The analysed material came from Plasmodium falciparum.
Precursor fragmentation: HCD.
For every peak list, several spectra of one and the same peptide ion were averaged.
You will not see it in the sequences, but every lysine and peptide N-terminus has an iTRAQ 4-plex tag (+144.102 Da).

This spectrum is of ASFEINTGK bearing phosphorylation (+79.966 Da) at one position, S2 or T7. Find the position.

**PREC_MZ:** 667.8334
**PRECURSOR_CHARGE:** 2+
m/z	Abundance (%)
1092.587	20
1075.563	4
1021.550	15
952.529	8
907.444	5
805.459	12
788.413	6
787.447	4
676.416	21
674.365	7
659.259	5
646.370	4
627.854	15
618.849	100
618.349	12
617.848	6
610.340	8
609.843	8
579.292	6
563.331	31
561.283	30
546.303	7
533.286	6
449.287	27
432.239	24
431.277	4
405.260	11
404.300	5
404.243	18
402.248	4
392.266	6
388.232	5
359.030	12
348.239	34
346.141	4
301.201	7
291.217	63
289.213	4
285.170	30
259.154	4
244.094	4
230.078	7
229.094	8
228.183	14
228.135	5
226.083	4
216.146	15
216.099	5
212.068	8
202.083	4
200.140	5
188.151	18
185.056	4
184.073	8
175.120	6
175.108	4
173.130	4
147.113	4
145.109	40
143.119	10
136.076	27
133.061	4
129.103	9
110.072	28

Site = S2; peptide = AS[+79.9663]FEINTGK. y3 at 449.287, y4 at 563.331 and y5 at 676.416 will fit S2 but will not fit T7.

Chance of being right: 99%
Assignments:
  145.109 intact tag
  188.151 a1
  200.140 internal IN-CO
  216.099 internal NT
  216.146 b1
  228.135 internal IN
  285.170 b2-H3PO4
  291.217 y1
  348.239 y2
  431.277 y3-H2O
  432.239 b3-H3PO4
  449.287 y3
  546.303 y4-NH3
  561.283 b4-H3PO4
  563.331 y4
  618.849 parent-H3PO4 2+
  659.259 b4
  674.365 b5-H3PO4
  676.416 y5
  787.447 y6-H2O
  788.413 b6-H3PO4
  805.459 y6
  952.529 y7
  1021.550 y8-H3PO4